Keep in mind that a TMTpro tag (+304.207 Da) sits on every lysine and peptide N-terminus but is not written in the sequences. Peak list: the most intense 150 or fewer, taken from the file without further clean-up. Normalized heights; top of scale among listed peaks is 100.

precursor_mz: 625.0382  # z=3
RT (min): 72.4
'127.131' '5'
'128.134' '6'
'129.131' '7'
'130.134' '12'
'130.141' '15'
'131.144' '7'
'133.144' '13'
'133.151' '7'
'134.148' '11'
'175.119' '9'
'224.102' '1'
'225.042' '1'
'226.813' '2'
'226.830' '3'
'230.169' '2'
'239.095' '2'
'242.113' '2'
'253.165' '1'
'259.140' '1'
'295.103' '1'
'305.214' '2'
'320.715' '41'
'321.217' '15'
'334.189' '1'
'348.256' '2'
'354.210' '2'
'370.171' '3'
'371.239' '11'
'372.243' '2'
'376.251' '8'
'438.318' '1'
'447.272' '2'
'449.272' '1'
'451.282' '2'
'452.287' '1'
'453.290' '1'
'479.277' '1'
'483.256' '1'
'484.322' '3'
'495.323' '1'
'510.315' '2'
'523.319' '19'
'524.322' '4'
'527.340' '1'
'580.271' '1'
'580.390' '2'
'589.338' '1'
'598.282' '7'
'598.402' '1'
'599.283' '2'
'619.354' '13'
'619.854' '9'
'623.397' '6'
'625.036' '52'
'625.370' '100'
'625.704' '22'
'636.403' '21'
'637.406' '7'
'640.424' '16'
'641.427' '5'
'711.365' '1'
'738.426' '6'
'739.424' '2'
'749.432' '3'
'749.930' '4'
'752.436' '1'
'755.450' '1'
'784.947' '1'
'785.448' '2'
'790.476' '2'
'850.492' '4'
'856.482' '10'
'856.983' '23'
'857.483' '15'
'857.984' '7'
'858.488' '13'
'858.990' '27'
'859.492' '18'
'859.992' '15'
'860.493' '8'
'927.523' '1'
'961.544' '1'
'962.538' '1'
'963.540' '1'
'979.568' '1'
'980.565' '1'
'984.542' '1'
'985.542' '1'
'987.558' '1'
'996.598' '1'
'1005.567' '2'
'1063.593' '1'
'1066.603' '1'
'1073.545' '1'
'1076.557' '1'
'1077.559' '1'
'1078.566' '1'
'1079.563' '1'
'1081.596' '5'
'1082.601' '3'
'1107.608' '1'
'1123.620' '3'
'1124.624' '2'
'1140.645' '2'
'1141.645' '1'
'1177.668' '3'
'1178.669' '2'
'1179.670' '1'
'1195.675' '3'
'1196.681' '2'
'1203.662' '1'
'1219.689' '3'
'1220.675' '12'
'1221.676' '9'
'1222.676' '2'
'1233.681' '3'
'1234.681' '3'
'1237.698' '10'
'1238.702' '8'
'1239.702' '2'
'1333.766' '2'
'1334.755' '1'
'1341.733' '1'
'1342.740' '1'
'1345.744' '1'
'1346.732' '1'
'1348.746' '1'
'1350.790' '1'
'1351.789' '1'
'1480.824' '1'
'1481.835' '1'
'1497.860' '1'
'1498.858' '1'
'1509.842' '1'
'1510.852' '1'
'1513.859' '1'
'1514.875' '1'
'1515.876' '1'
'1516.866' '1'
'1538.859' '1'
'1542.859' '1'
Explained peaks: 175.12 = y1 +R, 371.24 = y3 +PV, 527.34 = y4 +R, 640.42 = y5 +L, 320.72 = y5²⁺, 755.45 = y6 +D, 996.60 = y8 +QI, 1140.65 = y10 +GS, 1237.70 = y11 +P, 619.35 = y11²⁺, 1350.79 = y12 +L, 1497.86 = y13 +F, 749.43 = y13²⁺, 376.25 = b1 +A, 523.32 = b2 +F, 636.40 = b3 +L, 790.48 = b5 +PG, 1005.57 = b7 +SQ, 1233.68 = b9 +ID, 354.21 = y3-NH3, 510.32 = y4-NH3, 623.40 = y5-NH3, 738.43 = y6-NH3, 979.57 = y8-NH3, 1066.60 = y9-NH3, 1123.62 = y10-NH3, 1219.69 = y11-H2O, 1220.68 = y11-NH3, 1333.77 = y12-NH3, 1480.82 = y13-NH3, 987.56 = b7-H2O, 348.26 = a1, 495.32 = a2, 625.04 = prec³⁺, 224.10 = internal-PGS-H2O, 242.11 = internal-PGS, 370.17 = internal-PGSQ, 483.26 = internal-PGSQI, 598.28 = internal-PGSQID, 305.21 = tag ion, 127.13 = reporter, 128.13 = reporter, 129.13 = reporter, 130.13 = reporter, 130.14 = reporter, 131.14 = reporter, 133.14 = reporter, 133.15 = reporter, 134.15 = reporter, 321.22 = y5²⁺+i, 372.24 = y3+i, 524.32 = b2+i, 599.28 = internal-PGSQID+i, 619.85 = y11²⁺+i, 625.37 = prec³⁺+i, 625.70 = prec³⁺+2i, 637.41 = b3+i, 641.43 = y5+i, 739.42 = y6-NH3+i, 749.93 = y13²⁺+i, 980.57 = y8-NH3+i, 1124.62 = y10-NH3+i, 1141.65 = y10+i, 1221.68 = y11-NH3+i, 1222.68 = y11-NH3+2i, 1234.68 = b9+i, 1238.70 = y11+i, 1239.70 = y11+2i, 1351.79 = y12+i, 1481.84 = y13-NH3+i, 1498.86 = y13+i
Candidate: AFLPGSQIDLRPVR [99%]
Formula: C79[13C]7H142N22[15N]2O22
Calculated monoisotopic mass: 1872.0906 Da
Error: +1.2 ppm
Share of listed intensity explained: 72%
Protein match: Small ribosomal subunit protein bS1 (rpsA, Q6MP05)
Order not fixed by the main ion series: P12-V13

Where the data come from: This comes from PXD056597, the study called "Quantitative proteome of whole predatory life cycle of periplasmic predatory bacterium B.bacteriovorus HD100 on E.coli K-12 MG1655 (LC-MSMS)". The sample was obtained from Bdellovibrio bacteriovorus HD100. Conditions of this sample: strain: HD100 and K-12 MG1655; material: cell pellet; genotype: wild type; medium: Ca/HEPES buffer. Digestion: trypsin. Measured on Orbitrap Fusion Lumos.